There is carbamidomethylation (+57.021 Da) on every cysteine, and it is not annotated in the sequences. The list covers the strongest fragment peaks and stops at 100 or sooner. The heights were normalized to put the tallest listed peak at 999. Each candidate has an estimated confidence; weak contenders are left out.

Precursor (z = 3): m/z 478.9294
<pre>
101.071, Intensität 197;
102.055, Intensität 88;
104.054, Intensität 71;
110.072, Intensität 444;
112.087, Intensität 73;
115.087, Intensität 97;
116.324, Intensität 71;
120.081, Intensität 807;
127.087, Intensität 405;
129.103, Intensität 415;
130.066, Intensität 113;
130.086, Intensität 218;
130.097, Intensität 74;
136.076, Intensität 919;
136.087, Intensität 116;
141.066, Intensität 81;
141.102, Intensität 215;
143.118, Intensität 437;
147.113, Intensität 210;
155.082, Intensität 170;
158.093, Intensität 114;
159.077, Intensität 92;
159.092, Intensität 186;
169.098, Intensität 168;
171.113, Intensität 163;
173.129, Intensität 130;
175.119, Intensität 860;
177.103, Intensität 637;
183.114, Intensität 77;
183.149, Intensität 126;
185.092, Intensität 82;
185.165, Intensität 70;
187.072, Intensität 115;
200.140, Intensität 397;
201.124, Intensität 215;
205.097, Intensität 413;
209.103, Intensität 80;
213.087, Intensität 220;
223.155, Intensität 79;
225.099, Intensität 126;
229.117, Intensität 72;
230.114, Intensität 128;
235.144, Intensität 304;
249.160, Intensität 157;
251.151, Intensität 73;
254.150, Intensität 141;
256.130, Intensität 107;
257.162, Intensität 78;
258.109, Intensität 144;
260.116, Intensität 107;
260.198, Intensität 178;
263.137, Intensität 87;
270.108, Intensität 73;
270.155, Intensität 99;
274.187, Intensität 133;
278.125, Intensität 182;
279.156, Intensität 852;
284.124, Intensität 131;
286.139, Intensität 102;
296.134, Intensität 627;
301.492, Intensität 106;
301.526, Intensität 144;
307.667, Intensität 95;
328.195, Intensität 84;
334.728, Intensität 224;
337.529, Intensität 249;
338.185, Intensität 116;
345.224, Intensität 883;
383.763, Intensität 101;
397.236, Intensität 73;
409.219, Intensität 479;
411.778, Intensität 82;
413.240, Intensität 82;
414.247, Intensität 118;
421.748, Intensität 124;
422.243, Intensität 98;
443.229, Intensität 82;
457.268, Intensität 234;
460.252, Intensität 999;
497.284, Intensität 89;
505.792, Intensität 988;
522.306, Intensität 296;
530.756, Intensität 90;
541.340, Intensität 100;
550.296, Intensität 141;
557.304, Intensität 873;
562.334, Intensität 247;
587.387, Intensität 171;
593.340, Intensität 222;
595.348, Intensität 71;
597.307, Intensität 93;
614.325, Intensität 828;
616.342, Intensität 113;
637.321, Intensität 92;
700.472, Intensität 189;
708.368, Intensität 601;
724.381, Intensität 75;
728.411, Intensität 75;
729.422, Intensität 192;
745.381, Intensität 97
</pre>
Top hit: ASHILADLGPDAVR
Probability: 0.99
Mods: none
Molecular formula: C62H103N19O20
Calculated mass: 1433.7627 Da
Intensity explained: 40%
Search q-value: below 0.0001
Observed mass: 1433.766 Da
Order taken from the database: A1-S2
Peak assignments:
460.252  y4
345.224  y3
557.304  y5
175.119  y1
279.156  y5++
614.325  y6
296.134  b3
708.368  b7
409.219  b4
110.072  imm(H)
522.306  b5
593.340  b6
278.125  b3-H2O
274.187  y2
284.124  PDA internal
158.093  y1-NH3
286.139  DLG internal
307.667  y6++
159.077  b2
328.195  y3-NH3
443.229  y4-NH3
413.240  ILAD internal
141.066  b2-H2O
257.162  y2-NH3
112.087  imm(R-NH3)
270.108  GPD internal

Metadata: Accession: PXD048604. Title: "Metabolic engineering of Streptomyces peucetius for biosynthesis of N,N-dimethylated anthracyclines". Species sampled: Streptomyces peucetius subsp. caesius. The peptides come from proteins digested with trypsin. Recorded with HCD fragmentation (instrument: Q Exactive HF).